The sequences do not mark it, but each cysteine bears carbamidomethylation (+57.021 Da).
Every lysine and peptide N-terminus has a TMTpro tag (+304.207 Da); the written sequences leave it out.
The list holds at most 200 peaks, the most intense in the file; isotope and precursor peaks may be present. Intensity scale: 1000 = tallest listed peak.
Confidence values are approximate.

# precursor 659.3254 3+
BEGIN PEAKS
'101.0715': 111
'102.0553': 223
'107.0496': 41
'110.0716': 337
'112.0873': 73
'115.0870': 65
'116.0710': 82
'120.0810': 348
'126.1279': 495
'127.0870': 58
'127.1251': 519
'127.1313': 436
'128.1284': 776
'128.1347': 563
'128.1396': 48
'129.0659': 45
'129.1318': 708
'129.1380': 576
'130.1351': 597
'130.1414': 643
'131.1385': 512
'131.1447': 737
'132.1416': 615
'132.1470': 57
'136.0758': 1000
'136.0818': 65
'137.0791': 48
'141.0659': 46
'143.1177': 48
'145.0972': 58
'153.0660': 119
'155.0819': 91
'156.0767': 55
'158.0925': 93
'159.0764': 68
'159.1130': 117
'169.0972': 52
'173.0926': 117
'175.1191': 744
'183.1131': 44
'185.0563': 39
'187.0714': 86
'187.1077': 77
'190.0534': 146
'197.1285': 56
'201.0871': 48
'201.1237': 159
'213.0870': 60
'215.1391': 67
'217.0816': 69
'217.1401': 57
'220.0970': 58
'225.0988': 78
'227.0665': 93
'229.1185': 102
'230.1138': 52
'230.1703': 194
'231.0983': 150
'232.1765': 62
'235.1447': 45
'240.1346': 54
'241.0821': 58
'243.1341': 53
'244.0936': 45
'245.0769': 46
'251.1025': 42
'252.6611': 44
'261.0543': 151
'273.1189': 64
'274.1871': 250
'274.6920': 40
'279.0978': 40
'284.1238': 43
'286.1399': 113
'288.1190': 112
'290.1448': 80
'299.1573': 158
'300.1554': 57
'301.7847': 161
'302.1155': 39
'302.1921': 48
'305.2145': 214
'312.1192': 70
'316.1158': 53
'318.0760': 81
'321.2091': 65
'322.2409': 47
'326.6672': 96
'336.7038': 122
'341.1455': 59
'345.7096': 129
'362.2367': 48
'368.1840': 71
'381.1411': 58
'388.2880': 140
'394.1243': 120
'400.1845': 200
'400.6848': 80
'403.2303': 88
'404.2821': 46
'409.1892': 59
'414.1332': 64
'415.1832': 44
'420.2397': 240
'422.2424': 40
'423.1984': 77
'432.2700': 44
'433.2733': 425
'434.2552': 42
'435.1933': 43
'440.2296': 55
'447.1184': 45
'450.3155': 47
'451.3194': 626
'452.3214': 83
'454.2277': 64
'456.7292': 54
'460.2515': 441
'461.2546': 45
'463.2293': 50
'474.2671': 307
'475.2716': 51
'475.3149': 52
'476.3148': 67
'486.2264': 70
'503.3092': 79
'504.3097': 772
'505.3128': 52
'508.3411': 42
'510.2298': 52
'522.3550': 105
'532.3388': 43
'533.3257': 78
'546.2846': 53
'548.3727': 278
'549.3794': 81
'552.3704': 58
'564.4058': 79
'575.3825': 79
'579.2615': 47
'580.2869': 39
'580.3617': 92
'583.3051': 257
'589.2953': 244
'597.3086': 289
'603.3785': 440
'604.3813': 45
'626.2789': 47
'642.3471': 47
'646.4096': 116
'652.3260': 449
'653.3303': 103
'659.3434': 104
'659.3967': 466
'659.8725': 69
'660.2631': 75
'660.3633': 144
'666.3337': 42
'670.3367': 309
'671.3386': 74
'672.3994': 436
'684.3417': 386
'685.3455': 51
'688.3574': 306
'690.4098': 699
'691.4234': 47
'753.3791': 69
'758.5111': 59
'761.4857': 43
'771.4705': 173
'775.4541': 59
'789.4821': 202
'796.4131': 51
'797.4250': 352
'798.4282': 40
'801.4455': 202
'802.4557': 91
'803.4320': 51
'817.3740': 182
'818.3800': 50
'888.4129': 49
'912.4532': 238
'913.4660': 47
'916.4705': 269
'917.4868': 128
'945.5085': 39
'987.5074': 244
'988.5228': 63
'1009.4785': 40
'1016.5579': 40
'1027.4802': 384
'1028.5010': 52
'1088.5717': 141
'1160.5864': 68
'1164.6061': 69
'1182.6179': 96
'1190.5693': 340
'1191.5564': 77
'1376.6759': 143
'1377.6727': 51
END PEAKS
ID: DYSM(+15.99)ATADIVDAEVR (prob. 99%)
Chemical formula: C77[13C]7H135N19[15N]2O31S
Precursor mass error: +0.7 ppm
Share of listed intensity explained: 45%
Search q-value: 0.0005
Neutral mass: 1974.954 Da
Annotation:
102.0553 E immonium
112.0873 R-NH3 immonium
126.1279 reporter ion
127.1251 reporter ion
127.1313 reporter ion
128.1284 reporter ion
128.1347 reporter ion
128.1396 reporter ion
129.1318 reporter ion
129.1380 reporter ion
130.1351 reporter ion
130.1414 reporter ion
131.1385 reporter ion
131.1447 reporter ion
132.1416 reporter ion
132.1470 reporter ion
136.0758 Y immonium
137.0791 Y immonium isotope
158.0925 y1-NH3+
175.1191 y1+
274.1871 y2+
286.1399 VDA internal
288.1190 TAD internal
300.1554 ADI internal
305.2145 tag ion
316.1158 DAE internal
403.2303 y3+
415.1832 VDAE internal
420.2397 b1+
474.2671 y4+
475.2716 y4+ isotope
583.3051 b2+
589.2953 y5+
642.3471 a3+
652.3260 b3-H2O+
653.3303 b3-H2O+ isotope
670.3367 b3+
671.3386 b3+ isotope
688.3574 y6+
753.3791 b4-CH4SO+
801.4455 y7+
802.4557 y7+ isotope
817.3740 b4+
818.3800 b4+ isotope
888.4129 b5+
916.4705 y8+
987.5074 y9+

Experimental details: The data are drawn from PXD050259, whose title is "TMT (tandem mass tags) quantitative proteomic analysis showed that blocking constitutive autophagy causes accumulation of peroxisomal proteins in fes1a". The specimen is from Arabidopsis thaliana. Recorded for this sample: material: seedlings; medium: MS solid medium. The digest was prepared with trypsin. The peptide ions were fragmented by HCD; the mass spectrometer was Q Exactive HF.